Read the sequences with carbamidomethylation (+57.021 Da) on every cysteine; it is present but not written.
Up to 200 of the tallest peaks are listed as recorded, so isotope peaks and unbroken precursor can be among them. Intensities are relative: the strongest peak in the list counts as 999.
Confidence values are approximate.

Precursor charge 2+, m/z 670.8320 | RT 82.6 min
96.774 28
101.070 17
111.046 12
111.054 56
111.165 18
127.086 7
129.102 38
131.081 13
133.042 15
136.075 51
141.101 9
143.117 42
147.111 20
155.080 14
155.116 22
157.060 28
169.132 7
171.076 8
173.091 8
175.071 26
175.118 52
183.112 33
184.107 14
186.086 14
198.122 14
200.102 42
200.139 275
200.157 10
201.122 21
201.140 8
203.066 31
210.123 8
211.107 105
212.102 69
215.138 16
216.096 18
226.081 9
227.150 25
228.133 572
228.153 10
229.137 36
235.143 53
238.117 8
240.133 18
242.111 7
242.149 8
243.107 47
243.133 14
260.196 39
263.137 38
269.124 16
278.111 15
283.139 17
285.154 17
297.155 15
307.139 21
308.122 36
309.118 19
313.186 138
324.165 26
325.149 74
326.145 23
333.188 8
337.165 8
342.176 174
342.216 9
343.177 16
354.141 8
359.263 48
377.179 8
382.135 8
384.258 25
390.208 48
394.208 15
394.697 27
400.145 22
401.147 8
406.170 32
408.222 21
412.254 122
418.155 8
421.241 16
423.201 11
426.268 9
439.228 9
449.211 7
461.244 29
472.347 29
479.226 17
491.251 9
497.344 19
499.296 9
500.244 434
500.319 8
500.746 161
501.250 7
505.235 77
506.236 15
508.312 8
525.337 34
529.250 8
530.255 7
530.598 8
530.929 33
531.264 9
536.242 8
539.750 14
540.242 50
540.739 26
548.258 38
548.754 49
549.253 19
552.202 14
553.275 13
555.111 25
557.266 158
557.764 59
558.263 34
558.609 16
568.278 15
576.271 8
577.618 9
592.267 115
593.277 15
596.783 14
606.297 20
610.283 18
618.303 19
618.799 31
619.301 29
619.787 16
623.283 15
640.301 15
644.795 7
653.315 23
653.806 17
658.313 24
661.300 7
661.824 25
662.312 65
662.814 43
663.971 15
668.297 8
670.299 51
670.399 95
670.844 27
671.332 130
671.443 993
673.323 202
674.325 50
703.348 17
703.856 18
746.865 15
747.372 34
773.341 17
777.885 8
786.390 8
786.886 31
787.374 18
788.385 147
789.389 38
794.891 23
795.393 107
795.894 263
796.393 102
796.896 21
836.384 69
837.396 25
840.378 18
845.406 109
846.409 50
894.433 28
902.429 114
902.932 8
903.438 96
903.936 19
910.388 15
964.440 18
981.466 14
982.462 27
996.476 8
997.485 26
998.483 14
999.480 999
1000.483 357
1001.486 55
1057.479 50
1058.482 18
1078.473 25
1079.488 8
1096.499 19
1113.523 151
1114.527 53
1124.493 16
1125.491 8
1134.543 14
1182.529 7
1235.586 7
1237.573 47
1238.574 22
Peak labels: y1 175.118; y3 390.208; y4 505.235; y5 592.267; y7 788.385; y7++ 394.697; y8 845.406; y9 902.429; y10 999.480; y10++ 500.244; y11 1113.523; y11++ 557.266; b2 228.133; b3 342.176; b4 439.228; b6 553.275; y6-H2O 673.323; y6-H2O++ 337.165; y10-H2O 981.466; y10-NH3 982.462; y11-NH3 1096.499; y11-H2O++ 548.258; y11-NH3++ 548.754; b2-H2O 210.123; b2-NH3 211.107; b3-H2O 324.165; b3-NH3 325.149; b5-NH3 479.226; b6-NH3 536.242; a2 200.139; p-H2O++ 661.824; p-NH3++ 662.312; int(PG-CO) 127.086; int(PG) 155.080; int(SD-CO) 175.071; int(NP-CO) 184.107; int(SD) 203.066; int(NP) 212.102; int(TN) 216.096; int(NPG) 269.124; int(NPGG) 326.145; int(PGGPV) 408.222; int(SDTN) 418.155; a2 13C 201.140; b2 13C 229.137; b3 13C 343.177; y10++ 13C 500.746; y10++ 13C2 501.250; y4 13C 506.236; y11-NH3++ 13C 549.253; y11++ 13C 557.764; y11++ 13C2 558.263; p-NH3++ 13C 662.814; y6-H2O 13C 674.325; y7 13C 789.389; y8 13C 846.409; y9 13C 903.438; y10 13C 1000.483; y10 13C2 1001.486; y11 13C 1114.527
Possible sequences:
  NLNPGGPVSDTNR: confident
Calculated monoisotopic mass: 1339.6480 Da; Share of listed intensity explained: 55%; Bond coverage: 9 of 12; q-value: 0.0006

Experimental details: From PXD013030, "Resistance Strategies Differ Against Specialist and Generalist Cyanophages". The sample: organism: Synechococcus; treatment: cyanophage infection. The digesting enzyme was trypsin. For these measurements the instrument was Q Exactive and fragmentation was done by HCD.